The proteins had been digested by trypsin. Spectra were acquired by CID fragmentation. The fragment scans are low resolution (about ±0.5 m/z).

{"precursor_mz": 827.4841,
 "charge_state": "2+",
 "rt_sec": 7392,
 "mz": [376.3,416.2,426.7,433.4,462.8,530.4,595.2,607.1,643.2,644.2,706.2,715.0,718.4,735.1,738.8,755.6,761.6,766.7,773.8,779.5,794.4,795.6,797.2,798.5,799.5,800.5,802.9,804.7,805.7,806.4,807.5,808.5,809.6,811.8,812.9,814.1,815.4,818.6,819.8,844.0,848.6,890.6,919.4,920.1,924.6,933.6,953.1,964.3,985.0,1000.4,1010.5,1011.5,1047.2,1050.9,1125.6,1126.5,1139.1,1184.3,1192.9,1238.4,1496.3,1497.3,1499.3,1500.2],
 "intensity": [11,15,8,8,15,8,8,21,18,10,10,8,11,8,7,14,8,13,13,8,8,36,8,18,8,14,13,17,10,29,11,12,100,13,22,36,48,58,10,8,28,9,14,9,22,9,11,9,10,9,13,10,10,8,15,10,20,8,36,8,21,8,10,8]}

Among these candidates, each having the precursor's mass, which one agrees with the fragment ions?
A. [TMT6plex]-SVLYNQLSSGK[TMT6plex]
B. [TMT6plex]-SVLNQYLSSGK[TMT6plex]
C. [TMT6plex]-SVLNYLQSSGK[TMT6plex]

[TMT6plex]-SVLNYLQSSGK[TMT6plex], listed as C. Tally of matched b and y ions: 9 for A, 9 for B and 13 for C.

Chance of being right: 99%
Peak assignments: 376.3 y1, 416.2 b2, 433.4 y2, 607.1 y4, 643.2 b4, 644.2 b4 isotope, 735.1 y5, 806.4 b5, 807.5 b5 isotope, 818.6 p-H2O++, 848.6 y6, 919.4 b6, 1125.6 y8, 1126.5 y8 isotope, 1238.4 y9